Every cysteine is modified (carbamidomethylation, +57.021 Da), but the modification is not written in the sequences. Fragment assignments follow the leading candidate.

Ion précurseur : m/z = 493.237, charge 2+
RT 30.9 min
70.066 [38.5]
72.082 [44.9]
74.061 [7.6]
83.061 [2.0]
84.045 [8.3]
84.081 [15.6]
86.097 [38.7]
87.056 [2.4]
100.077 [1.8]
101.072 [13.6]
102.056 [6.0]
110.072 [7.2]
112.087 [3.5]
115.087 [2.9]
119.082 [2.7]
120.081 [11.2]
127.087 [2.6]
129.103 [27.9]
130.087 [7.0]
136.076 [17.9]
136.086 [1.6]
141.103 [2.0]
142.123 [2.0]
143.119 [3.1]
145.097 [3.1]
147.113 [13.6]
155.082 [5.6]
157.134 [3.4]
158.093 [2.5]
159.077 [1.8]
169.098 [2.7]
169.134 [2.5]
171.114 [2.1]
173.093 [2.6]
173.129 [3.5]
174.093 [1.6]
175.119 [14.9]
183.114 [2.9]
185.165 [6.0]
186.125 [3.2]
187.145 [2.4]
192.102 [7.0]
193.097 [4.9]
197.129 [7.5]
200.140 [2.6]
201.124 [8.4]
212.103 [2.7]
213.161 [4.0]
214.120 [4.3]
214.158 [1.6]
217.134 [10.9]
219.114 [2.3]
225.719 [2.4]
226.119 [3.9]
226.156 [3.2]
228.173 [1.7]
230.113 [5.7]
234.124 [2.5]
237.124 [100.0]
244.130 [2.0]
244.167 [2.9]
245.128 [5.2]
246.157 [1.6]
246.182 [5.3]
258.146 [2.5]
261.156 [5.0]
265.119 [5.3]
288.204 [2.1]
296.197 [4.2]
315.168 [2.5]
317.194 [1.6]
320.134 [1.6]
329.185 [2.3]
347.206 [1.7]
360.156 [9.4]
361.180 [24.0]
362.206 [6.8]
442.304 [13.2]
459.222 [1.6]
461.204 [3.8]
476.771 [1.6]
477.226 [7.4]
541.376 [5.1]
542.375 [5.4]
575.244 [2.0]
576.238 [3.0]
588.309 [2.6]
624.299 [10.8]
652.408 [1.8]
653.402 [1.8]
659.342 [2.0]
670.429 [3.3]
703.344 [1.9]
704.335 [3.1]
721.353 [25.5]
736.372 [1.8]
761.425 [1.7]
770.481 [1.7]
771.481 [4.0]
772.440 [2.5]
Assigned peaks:
y1 +K 147.113
y2 +N 261.156
y3 +T 362.206
y5 +FD 624.299
y6 +P 721.353
y6++ 361.180
b2 +TY 265.119
y1-H2O 129.103
y1-NH3 130.087
y2-NH3 244.130
y4-H2O 459.222
y4-H2O++ 230.113
y6-H2O 703.344
a1 74.061
a2 237.124
internal PF-CO 217.134
internal PF 245.128
internal PFD 360.156
internal PFDT 461.204
internal PFDTN 575.244
imm P 70.066
imm K-NH3 84.081
imm N 87.056
imm F 120.081
imm Y 136.076
Best hit: TYPFDTNK
Confidence: 99%
Formula: C45H64N10O15 | Calculated mass: 984.4553 Da | Matched intensity: 51% | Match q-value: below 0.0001 | Measured neutral mass: 984.459 Da

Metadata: Sample species: Streptomyces peucetius subsp. caesius. The protease used was trypsin. Fragmentation: HCD; instrument: Q Exactive HF.